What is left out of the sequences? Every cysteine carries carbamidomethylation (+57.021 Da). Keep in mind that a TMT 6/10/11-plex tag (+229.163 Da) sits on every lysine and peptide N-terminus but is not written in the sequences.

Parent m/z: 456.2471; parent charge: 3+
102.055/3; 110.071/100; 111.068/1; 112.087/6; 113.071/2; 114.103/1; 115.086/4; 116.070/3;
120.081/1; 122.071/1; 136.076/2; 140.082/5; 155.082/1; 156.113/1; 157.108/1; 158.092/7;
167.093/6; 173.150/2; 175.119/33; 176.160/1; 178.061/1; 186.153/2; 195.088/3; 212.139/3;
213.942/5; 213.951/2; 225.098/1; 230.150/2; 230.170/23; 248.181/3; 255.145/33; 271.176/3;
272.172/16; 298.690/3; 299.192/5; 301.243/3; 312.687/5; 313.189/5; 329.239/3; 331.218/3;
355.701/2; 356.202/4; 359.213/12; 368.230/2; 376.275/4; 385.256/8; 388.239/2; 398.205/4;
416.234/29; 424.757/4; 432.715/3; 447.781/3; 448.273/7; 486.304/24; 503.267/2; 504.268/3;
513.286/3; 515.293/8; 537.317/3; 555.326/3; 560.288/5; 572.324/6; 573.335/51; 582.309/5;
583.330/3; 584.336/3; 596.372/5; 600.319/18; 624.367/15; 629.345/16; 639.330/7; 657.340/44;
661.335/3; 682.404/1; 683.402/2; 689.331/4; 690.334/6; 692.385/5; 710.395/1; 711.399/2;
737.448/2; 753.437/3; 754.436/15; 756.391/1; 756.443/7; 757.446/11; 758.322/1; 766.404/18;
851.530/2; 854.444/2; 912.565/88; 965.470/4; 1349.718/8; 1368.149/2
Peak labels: y1 at 175.12, y2 at 272.17, y3 at 385.26, y4 at 486.30, y5 at 573.34, y6 at 710.40, y6²⁺ at 355.70, y8 at 854.44, b1 at 359.21, b2 at 416.23, b3 at 513.29, b4 at 600.32, b5 at 657.34, y1-H2O at 157.11, y1-NH3 at 158.09, y2-NH3 at 255.15, y3-NH3 at 368.23, y5-H2O at 555.33, y6-H2O at 692.39, b4-H2O at 582.31, b5-H2O at 639.33, a1 at 331.22, a2 at 388.24, a4 at 572.32, a5 at 629.35, internal GP at 155.08, internal GH-CO at 167.09, internal GH at 195.09, internal HS at 225.10, imm E at 102.06, imm H at 110.07, imm R-NH3 at 112.09, intact tag at 230.17
Sequences that fit:
1. EGPSGHSTLPR - firm
Molecular formula: C55[13C]4H96N17[15N]O19 | Bond coverage: 10 of 10 | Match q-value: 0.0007 | Protein: Tensin-2 (TNS2, Q63HR2) | Species: Homo sapiens | Measured neutral mass: 1365.719 Da | Order not fixed by the main ion series: none

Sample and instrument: The sample originates from Homo sapiens. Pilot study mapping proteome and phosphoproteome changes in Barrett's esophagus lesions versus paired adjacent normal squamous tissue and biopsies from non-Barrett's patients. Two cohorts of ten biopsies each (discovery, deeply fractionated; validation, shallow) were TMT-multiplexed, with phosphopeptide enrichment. Cleavage enzyme: trypsin. These spectra were measured on Q Exactive HF-X. The software merged each recognised isotope cluster into one peak at charge 1.